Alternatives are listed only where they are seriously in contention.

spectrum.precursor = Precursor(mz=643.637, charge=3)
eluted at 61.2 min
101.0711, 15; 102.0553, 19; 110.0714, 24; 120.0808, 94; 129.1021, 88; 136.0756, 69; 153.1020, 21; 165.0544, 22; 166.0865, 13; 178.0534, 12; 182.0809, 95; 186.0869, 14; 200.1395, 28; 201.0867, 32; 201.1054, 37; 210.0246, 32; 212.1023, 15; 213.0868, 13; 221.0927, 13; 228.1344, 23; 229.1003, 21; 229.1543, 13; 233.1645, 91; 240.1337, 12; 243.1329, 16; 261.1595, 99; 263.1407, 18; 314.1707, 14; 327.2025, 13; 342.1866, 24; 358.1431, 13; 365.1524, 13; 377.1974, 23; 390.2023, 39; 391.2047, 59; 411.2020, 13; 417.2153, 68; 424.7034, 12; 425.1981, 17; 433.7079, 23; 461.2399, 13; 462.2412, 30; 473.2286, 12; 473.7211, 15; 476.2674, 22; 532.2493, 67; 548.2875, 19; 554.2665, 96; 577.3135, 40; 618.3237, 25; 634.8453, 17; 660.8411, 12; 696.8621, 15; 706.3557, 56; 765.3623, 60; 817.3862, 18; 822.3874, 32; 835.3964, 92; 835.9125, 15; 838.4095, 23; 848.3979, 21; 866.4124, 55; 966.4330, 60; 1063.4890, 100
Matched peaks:
221.0927,y2 +AM
377.1974,y3 +R
476.2674,y4 +V
577.3135,y5 +T
706.3557,y6 +E
835.3964,y7 +E
966.4330,y8 +M
1063.4890,y9 +P
532.2493,y9++
186.0869,b2 +AN
342.1866,b3 +R
554.2665,b5 +PD
765.3623,b7 +PN
866.4124,b8 +T
433.7079,b8++
817.3862,y7-H2O
848.3979,b8-H2O
424.7034,b8-H2O++
425.1981,b8-NH3++
473.2286,b9-H2O++
473.7211,b9-NH3++
838.4095,a8
358.1431,int PME
102.0553,Imm-E
Candidate sequences:
1) ANRPDPNTPMEETVRAM, 99%
Matched intensity: 41%; Cleavages seen: 12 of 16; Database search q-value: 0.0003

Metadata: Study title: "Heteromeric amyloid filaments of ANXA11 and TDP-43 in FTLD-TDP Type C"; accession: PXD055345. The sample was sourced from Homo sapiens. Sarkosyl-insoluble filaments were extracted from cortex of individuals with FTLD-TDP Type C and analysed by chymotryptic peptide mass spectrometry. The aim was to identify the proteins that make up the filaments, including ANXA11 together with TDP-43. Runs are STAGE-tip peptide fractions from two individuals. Sample details: material: prefrontal cortex, sarkosyl-insoluble filament extract; clinical group: FTLD-TDP type C; extract: sarkosyl-insoluble, chymotrypsin digest; fraction: 2. Digestion was done with chymotrypsin. Spectra were recorded on Q Exactive Plus using HCD fragmentation.